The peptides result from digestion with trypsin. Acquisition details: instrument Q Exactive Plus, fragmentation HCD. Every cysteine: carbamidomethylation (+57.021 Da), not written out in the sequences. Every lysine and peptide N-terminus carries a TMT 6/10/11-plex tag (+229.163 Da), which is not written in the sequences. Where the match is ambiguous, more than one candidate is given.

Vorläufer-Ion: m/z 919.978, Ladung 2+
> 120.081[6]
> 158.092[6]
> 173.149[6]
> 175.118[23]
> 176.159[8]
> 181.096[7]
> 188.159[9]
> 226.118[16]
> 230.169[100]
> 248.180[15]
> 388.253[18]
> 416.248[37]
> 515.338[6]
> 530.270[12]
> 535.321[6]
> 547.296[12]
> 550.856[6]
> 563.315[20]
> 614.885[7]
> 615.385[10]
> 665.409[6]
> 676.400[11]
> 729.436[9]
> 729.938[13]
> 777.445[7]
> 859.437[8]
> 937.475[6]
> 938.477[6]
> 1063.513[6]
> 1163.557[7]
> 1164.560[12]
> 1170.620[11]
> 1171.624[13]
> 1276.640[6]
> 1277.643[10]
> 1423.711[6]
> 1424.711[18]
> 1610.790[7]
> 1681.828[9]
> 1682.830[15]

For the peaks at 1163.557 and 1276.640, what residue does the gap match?
gap=113.083; residue=leucine or isoleucine (L/I); residue mass=113.084

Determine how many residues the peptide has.
It has 12 residues.

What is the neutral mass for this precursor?
The value is 1837.941 Da, the product of (m/z − 1.00728) and 2.

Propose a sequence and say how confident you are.
- WFLTCINQPQFR (confidence 99%)

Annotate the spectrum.
230.169 = whole tag; 416.248 = b1; 175.118 = y1; 563.315 = b2; 388.253 = a1; 530.270 = y4-NH3; 547.296 = y4; 676.400 = b3; 1163.557 = y9; 777.445 = b4; 158.092 = y1-NH3; 535.321 = a2; 938.477 = b5 13C; 120.081 = F immonium; 937.475 = b5; 1276.640 = y10; 1423.711 = y11

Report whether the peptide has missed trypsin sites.
No, none.

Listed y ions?
y1, y4, y9, y10 and y11.

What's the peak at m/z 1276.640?
The peak at m/z 1276.640 is y10: the last 10 residues (LTCINQPQFR), charge 1+.